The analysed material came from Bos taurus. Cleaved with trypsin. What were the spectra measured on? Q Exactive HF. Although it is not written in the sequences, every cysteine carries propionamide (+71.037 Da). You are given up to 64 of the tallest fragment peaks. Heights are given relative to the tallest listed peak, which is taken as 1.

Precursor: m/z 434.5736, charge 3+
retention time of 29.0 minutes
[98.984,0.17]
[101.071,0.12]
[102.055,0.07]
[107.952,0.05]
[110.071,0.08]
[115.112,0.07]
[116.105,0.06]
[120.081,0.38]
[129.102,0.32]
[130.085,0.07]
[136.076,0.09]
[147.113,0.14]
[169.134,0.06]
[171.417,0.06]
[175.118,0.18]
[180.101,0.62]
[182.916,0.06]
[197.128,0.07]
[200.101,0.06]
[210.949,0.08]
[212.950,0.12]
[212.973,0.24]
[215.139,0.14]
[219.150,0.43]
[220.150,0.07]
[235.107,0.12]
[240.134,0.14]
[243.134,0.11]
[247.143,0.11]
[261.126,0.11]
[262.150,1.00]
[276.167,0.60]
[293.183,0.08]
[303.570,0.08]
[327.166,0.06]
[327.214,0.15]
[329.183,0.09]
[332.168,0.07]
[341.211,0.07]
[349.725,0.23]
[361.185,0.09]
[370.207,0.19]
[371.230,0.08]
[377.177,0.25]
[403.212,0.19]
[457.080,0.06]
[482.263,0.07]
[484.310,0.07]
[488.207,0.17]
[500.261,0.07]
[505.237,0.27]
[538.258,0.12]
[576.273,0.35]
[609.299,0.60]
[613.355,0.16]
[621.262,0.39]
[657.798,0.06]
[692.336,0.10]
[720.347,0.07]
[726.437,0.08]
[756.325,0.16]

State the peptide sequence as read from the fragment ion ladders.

Precursor: m/z 434.5736; charge: 3+; neutral mass: 1300.699 Da.

y series (read from the C-terminus; start 19.018, water plus a proton):
y1 175.118: +156.100 = R
y2 262.150: +87.032 = S
y3 377.177: +115.027 = D
y4 505.237: +128.060 = Q
y5 576.273: +71.036 = A
The last y ion falls 725.43 short of MH+, which corresponds to unidentified residues

Beginning at a proton (1.007), read the b ions from the N-terminus:
b2 243.134: +242.127 = perhaps E + L/I, or K + N (order unknown)
b3 371.230: +128.096 = K
b5 613.355: +242.125 = perhaps E + L/I, or K + N (order unknown)
b6 726.437: +113.082 = L/I

What the steps support is [242.127]K[242.125]LAQDSR; they leave the rest open. L stands for leucine or isoleucine, which have the same mass.

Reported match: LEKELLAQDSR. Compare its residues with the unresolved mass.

LE accounts for the 242.127 gap (calc. 242.127).
EL accounts for the 242.125 gap (calc. 242.127).
Peptide mass: 1300.699 Da (calculated).

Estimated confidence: very high, 99%
Fragment matches: 175.12 -> y1; 262.15 -> y2; 377.18 -> y3; 505.24 -> y4; 576.27 -> y5; 243.13 -> b2; 371.23 -> b3; 613.36 -> b5; 726.44 -> b6; 488.21 -> y4-NH3; 482.26 -> b4-H2O; 215.14 -> a2; 484.31 -> int. KELL; 101.07 -> Q immonium; 102.06 -> E immonium